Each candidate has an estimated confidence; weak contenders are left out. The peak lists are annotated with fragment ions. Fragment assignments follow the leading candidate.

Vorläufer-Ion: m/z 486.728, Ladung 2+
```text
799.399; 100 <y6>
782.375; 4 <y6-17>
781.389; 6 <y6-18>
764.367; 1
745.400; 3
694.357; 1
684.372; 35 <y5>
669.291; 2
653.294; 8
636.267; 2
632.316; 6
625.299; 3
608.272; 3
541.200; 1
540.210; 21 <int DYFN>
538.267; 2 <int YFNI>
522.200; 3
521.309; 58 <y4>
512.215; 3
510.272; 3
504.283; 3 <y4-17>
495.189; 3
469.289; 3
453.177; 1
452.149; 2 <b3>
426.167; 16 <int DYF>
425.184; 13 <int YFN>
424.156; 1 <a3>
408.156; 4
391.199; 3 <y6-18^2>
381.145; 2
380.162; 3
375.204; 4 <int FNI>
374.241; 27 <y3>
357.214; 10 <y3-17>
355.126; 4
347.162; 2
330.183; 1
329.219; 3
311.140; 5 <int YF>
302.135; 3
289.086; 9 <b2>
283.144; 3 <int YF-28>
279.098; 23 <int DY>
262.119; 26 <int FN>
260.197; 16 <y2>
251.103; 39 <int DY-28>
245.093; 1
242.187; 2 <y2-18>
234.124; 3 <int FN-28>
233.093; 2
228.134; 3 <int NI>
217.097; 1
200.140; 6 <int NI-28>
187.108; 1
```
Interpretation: (ac)-MDYFNIK
Confidence in the match: 99%
Mods: acetylation on the N-terminus | Formula: C45H65N9O13S | Explained intensity: 86% | Cleavages seen: 5 of 6 | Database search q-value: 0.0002 | Source protein: Coatomer subunit epsilon (SEC28, P40509) | Position in protein: 1-7 | Observed mass: 971.441 Da

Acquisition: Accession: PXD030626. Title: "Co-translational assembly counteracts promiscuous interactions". Sample origin: Saccharomyces cerevisiae. Digestion of the proteins employed trypsin. Instrument | Orbitrap Fusion Lumos. Fragment m/z values are singly charged equivalents where a charge could be assigned, and as recorded otherwise.